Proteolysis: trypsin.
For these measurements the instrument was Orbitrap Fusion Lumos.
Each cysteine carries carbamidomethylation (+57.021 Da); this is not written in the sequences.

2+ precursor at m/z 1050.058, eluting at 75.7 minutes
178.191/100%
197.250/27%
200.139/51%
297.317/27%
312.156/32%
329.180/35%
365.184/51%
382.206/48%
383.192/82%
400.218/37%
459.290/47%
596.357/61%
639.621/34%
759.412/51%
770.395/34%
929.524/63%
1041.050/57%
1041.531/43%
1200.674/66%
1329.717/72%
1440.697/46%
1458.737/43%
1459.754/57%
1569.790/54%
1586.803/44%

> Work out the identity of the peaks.
200.139 is a2 | 312.156 is b3-NH3 | 329.180 is b3 | 382.206 is b4-H2O | 383.192 is b4-NH3 | 400.218 is b4 | 459.290 is y4 | 596.357 is y5 | 759.412 is y6 | 770.395 is b7 | 929.524 is y8 | 1041.050 is prec-H2O++ | 1041.531 is prec-NH3++ | 1200.674 is y11 | 1329.717 is y12 | 1458.737 is y13 | 1569.790 is y14-NH3 | 1586.803 is y14

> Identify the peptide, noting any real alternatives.
QVTALQEEGTLGLYHAQLK
Confidence in the match: very high, 99%

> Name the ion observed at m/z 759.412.
You are looking at y6 at m/z 759.412, which corresponds to the last 6 residues (YHAQLK), charge 1+.